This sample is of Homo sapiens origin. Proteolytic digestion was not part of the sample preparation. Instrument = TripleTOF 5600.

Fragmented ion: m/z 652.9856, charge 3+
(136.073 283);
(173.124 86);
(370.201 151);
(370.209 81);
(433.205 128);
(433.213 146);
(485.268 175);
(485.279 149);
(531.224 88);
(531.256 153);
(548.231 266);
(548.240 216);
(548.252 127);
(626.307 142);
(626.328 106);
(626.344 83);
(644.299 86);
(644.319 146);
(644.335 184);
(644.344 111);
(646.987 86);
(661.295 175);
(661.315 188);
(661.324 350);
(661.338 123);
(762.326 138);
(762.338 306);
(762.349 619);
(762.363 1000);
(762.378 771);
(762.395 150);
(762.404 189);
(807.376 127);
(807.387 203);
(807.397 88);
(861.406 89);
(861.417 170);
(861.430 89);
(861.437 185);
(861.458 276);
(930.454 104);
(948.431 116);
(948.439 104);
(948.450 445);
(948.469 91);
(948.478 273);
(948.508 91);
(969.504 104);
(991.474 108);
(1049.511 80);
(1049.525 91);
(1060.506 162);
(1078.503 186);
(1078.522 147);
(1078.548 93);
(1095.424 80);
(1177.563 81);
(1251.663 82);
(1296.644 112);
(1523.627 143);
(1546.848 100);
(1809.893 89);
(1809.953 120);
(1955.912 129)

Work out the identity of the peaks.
{"433.205": "y3", "548.231": "y4", "661.315": "y5", "762.363": "y6", "861.430": "y7", "948.469": "y8", "1049.511": "y9", "644.319": "b6", "807.387": "b7", "1296.644": "b12", "1809.893": "b16", "930.454": "y8-H2O", "626.307": "b6-H2O", "991.474": "b9-H2O", "1078.503": "b10-H2O", "1177.563": "b11-H2O", "646.987": "p-H2O 3+", "136.073": "immonium Y"}

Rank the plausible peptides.
KDTGEIYTTSVTLDREE
Chance of being right: 99%

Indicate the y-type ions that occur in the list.
y3, y4, y5, y6, y7, y8 and y9.

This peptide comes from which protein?
Desmoglein-2 (DSG2, Q14126), residues 215 to 231.

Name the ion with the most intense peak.
Peak m/z 762.363 -> y6: the last 6 residues (TLDREE), charge 1+.

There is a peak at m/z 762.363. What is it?
Peak at m/z 762.363, assigned y6: the last 6 residues (TLDREE), charge 1+.